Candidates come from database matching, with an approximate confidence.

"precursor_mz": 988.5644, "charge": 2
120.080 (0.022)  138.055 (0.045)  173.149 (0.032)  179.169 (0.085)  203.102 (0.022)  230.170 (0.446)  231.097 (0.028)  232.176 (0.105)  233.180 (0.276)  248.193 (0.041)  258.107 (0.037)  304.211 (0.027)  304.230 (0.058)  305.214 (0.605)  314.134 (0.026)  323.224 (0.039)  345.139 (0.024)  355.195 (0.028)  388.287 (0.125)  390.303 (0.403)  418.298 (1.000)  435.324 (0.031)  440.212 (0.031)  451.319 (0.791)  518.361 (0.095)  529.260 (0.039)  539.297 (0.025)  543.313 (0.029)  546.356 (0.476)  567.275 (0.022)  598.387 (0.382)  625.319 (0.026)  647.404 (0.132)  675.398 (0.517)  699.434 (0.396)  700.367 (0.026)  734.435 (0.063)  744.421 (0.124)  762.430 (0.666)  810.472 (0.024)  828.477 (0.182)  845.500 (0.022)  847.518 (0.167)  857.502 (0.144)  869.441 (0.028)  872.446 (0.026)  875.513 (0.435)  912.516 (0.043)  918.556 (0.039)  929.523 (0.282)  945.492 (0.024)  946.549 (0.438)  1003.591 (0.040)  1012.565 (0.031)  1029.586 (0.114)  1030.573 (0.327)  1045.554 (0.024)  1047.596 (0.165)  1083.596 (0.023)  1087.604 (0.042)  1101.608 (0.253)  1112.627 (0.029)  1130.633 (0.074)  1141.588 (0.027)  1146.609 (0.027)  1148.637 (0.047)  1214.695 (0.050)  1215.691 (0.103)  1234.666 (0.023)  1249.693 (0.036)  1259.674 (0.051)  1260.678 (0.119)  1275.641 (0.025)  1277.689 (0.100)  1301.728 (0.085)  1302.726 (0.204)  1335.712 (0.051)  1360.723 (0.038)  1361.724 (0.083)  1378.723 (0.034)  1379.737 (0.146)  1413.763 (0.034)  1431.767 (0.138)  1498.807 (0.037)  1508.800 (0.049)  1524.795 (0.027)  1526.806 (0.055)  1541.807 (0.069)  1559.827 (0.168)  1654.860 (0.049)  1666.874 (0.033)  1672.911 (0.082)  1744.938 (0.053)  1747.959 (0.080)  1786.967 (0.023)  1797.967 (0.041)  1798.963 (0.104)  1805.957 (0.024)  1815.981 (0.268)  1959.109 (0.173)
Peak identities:
| m/z | ion |
|---|---|
| 418.298 | b(1) |
| 451.319 | y(1) |
| 762.430 | b(4) |
| 305.214 | intact tag |
| 675.398 | b(3) |
| 546.356 | b(2) |
| 946.549 | b(6) |
| 875.513 | b(5) |
| 390.303 | a(1) |
| 699.434 | y(3) |
| 598.387 | y(2) |
| 1030.573 | y(6) |
| 929.523 | y(5) |
| 1101.608 | y(7) |
| 828.477 | y(4) |
| 847.518 | a(5) |
| 1047.596 | b(7) |
| 857.502 | b(5)-18 |
| 647.404 | a(3) |
| 744.421 | b(4)-18 |
| 1029.586 | b(7)-18 |
| 1277.689 | b(9) |
| 518.361 | a(2) |
| 1301.728 | y(9) |
| 1130.633 | b(8)-18 |
| 1541.807 | y(11)-17 |
| 734.435 | a(4) |
| 1259.674 | b(9)-18 |
| 1214.695 | y(8) |
| 1148.637 | b(8) |
| 918.556 | a(6) |
| 1360.723 | b(10)-18 |
| 258.107 | internal QE |
| 1249.693 | a(9) |
| 1378.723 | b(10) |
| 1012.565 | y(6)-18 |
| 231.097 | internal TE |
| 345.139 | internal QES |
| 810.472 | y(4)-18 |
| 1083.596 | y(7)-18 |
| 120.080 | imm(F) |
| 203.102 | internal TT |
Suggested sequence: (+304.21)-LQESLATTETFK(+304.21) (0.99)
Modified residues: a TMTpro tag on the N-terminus and a TMTpro tag on K12; Error: +1.0 ppm; Cleavages seen: 11 of 11; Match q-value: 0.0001; Protein: Long-chain fatty acid transport protein 3 (Slc27a3, O88561); Taxon: Mus musculus; Order taken from the database: none

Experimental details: The material is from Mus musculus. Sample details: strain: C57BL/6J; genotype: wild type; mixed in run: ages 6, 15, 24 and 30 months. The sample was digested using trypsin. The peptides were measured on Orbitrap Fusion Lumos.